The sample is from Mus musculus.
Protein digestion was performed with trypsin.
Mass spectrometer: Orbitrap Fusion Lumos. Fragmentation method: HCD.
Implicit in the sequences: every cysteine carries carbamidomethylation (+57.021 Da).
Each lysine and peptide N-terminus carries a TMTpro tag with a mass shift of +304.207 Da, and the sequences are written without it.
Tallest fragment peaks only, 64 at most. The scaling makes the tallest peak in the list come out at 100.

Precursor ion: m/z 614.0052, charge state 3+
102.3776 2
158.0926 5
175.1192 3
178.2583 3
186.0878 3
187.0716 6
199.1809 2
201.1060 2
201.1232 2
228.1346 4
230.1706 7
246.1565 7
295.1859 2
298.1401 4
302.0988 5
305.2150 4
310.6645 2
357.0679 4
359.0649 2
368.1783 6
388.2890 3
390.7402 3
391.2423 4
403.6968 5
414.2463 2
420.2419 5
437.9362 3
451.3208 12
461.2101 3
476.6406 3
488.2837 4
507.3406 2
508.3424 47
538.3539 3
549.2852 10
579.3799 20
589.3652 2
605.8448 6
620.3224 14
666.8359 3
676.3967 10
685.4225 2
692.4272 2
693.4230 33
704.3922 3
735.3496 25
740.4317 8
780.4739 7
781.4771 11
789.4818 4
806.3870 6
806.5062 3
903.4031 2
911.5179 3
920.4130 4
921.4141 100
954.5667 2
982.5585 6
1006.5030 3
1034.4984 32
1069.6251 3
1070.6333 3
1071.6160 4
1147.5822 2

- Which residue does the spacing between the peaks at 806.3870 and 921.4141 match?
  They sit 115.0271 apart, and that matches aspartate (D) (residue mass 115.0269).

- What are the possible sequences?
  DEADADLINAGK, confident

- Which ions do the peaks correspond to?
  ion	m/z
NA-CO internal	158.0926
NA internal	186.0878
AD internal	187.0716
IN internal	228.1346
DAD internal	302.0988
tag ion	305.2150
b1	420.2419
y1	451.3208
y2	508.3424
b2	549.2852
y3	579.3799
b3	620.3224
y4-NH3	676.3967
y4	693.4230
b4	735.3496
y5-NH3	789.4818
b5	806.3870
y5	806.5062
b6-H2O	903.4031
b6	921.4141
a7	1006.5030
b7	1034.4984
b8	1147.5822

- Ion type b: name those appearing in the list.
  b1, b2, b3, b4, b5, b6, b7 and b8.

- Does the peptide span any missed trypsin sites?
  The peptide contains none.

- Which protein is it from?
  Succinyl-CoA:3-ketoacid coenzyme A transferase 1, mitochondrial (Oxct1, Q9D0K2), residues 357 to 368.